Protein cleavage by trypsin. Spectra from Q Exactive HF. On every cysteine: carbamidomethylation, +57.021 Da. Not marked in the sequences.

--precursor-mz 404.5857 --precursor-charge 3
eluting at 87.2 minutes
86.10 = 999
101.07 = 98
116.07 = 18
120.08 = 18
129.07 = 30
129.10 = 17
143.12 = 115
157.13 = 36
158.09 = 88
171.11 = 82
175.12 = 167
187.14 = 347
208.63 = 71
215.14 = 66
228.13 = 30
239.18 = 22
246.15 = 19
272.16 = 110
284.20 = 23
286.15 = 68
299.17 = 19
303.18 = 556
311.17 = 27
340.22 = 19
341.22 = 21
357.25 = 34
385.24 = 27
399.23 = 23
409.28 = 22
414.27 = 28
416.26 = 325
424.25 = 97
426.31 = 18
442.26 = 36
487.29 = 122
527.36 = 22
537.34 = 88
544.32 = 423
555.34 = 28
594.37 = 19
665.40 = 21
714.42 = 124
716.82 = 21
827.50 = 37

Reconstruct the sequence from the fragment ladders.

Neutral precursor mass: 1210.735 Da, from m/z 404.5857 at charge 3+.

y ions read from the C-terminal end; the starting point is water plus a proton (19.018):
y1 175.12: +156.10 = R
y2 246.15: +71.03 = A
y3 303.18: +57.03 = G
y4 416.26: +113.08 = L/I
y5 487.29: +71.03 = A
y6 544.32: +57.03 = G
y8 714.42: +170.10 = possibly A + V, or G + L/I (order not shown)
y9 827.50: +113.08 = L/I
Subtract the last y ion from the whole peptide (MH+): 384.24 = a gap, left open

b series (read from the N-terminus; start 1.007, a proton):
b2 215.14: +214.13 = possibly L/I + T (order not shown)
b3 272.16: +57.02 = G
b4 385.24: +113.08 = L/I
b6 555.34: +170.10 = possibly A + V, or G + L/I (order not shown)

b 555.34 plus y 714.42 differs from the neutral mass plus two protons by 57.01 = G
b 555.34 plus y 544.32 differs from the neutral mass plus two protons by 113.09 = L/I

Reading, N- to C-terminus: [gap 214.13]GLLGLGALGAR (unresolved stretches are given as masses). Any L could be I.

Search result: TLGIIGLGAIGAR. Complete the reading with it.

The gap of 214.13 is TL, calculated 214.132.
The whole peptide comes to 1210.740 Da, against 1210.735 measured.

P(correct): 99%
Ions assigned: {"86.10": "L/I immonium", "303.18": "y3", "544.32": "y6", "187.14": "a2", "416.26": "y4", "175.12": "y1", "714.42": "y8", "487.29": "y5", "143.12": "int. LG-CO", "272.16": "b3", "101.07": "int. GA-CO", "158.09": "y1-NH3", "537.34": "b6-H2O", "171.11": "int. LG", "208.63": "y4 2+", "286.15": "y3-NH3", "215.14": "b2", "827.50": "y9", "357.25": "a4", "228.13": "int. GLG", "129.07": "int. GA", "555.34": "b6", "385.24": "b4", "399.23": "y4-NH3", "341.22": "int. GIIG", "246.15": "y2"}